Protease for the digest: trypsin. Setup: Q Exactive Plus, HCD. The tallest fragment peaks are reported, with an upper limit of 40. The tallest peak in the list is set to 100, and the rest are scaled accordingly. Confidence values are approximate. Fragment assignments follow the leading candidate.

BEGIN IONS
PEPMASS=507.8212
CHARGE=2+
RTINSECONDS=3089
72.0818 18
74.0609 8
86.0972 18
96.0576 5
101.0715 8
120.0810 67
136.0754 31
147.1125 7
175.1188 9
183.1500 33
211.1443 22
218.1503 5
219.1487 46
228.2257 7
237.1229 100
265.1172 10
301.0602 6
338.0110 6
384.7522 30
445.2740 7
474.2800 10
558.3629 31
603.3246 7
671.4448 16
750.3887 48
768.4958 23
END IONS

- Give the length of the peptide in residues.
  10 amino acid residues.

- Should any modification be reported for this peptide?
  No, there is none to report.

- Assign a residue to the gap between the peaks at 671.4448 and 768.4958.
  Subtraction gives 97.0510, which matches the residue mass of proline (P) (97.0528).

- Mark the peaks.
  immonium F at 120.0810, a2 at 219.1487, int PL-CO at 183.1500, y6 at 558.3629, y8++ at 384.7522, y8 at 768.4958, int PL at 211.1443, immonium V at 72.0818, immonium L/I at 86.0972, y7 at 671.4448, y1 at 147.1125, y5 at 445.2740, y2 at 218.1503

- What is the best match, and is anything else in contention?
  FVPLLAGVAK
Certainty: 0.99